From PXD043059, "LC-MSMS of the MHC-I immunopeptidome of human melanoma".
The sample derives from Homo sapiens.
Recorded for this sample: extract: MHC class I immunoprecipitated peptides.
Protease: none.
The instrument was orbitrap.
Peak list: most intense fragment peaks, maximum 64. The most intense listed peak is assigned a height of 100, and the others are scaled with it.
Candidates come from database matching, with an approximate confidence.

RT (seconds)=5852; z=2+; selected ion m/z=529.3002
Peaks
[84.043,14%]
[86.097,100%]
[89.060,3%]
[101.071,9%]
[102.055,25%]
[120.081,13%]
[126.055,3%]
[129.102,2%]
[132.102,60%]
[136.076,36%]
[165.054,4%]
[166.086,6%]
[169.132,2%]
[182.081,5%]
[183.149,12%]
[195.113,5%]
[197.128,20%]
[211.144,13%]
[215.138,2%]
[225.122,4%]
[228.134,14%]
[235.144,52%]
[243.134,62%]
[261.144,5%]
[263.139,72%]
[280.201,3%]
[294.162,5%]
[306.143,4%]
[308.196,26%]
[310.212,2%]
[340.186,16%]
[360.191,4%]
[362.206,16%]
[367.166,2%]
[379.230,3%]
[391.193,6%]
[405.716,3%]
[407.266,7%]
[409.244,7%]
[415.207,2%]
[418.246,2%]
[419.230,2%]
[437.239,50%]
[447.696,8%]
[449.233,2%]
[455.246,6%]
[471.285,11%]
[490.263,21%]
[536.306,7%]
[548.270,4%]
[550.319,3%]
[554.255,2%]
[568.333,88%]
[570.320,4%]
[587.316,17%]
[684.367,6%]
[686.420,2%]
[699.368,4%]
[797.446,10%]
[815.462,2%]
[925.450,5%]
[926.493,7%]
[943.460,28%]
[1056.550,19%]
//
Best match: VYVQPPLEL - 0.99
Mods: none
Formula: C51H80N10O14
Calculated mass: 1056.5855 Da
Backbone bonds with an ion: 7 of 8
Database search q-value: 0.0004
Protein match: Protein PTHB1 (BBS9, Q3SYG4)
Matched peaks: 84.043: Imm-E-18 | 86.097: Imm-L/I | 101.071: Imm-Q | 102.055: Imm-E | 132.102: y1 | 136.076: Imm-Y | 183.149: internal PL-28 | 195.113: internal PP | 211.144: internal PL | 228.134: internal VQ | 235.144: a2 | 243.134: y2-18 | 261.144: y2 | 263.139: b2 | 308.196: internal PPL | 340.186: internal PLE | 362.206: b3 | 437.239: internal PPLE | 471.285: y4 | 490.263: b4 | 550.319: y5-18 | 568.333: y5 | 587.316: b5 | 684.367: b6 | 797.446: b7 | 926.493: b8